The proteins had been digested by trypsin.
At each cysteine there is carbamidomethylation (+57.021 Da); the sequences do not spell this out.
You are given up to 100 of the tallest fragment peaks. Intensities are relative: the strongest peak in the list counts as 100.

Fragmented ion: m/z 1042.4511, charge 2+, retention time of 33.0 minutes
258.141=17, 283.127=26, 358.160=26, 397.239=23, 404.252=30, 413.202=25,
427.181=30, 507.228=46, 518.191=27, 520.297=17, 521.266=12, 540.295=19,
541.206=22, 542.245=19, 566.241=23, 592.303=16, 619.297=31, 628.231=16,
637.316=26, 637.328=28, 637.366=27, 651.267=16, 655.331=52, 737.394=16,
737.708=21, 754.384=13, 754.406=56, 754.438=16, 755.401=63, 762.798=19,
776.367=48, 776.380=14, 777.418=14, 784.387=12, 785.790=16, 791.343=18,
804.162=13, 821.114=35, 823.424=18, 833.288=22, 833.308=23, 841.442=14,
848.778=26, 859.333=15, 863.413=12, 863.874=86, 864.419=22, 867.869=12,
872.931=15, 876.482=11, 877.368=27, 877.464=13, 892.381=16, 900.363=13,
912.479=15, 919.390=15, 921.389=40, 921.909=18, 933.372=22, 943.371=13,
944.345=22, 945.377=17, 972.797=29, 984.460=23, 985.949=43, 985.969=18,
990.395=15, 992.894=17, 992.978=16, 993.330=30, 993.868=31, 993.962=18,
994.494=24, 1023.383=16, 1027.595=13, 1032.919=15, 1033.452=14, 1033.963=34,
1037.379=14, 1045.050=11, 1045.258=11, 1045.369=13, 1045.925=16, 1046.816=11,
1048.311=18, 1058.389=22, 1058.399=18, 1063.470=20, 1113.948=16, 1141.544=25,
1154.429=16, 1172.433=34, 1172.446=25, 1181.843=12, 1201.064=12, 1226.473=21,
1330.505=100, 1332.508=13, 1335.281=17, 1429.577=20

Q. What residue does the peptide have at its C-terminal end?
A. Arginine, written R.

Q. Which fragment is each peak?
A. 776.37 = y7, 943.37 = y8 +S[Phospho], 1058.40 = y9 +D, 1172.45 = y10 +N, 1330.51 = y12 +SA, 1429.58 = y13 +V, 863.87 = y16++ +PSL, 921.39 = y17++ +D, 358.16 = b3 +ELD, 542.25 = b5 +PS, 655.33 = b6 +L, 754.41 = b7 +V, 841.44 = b8 +S, 912.48 = b9 +A, 1141.54 = b11 +ND, 1154.43 = y10-H2O, 1226.47 = y11-NH3, 637.32 = b6-H2O, 823.42 = b8-H2O, 1033.45 = precursor-H2O++, 413.20 = int LDPS

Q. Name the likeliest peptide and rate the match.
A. ELDPSLVSANDS[Phospho]PSGMQTR [fairly confident]

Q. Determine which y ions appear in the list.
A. y7, y8, y9, y10, y12, y13, y16 and y17.

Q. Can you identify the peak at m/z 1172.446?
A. You are looking at y10 at m/z 1172.446, which corresponds to the last 10 residues (NDSPSGMQTR), charge 1+.

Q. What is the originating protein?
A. Telomere-associated protein RIF1 (RIF1, Q5UIP0), residues 2150 to 2168.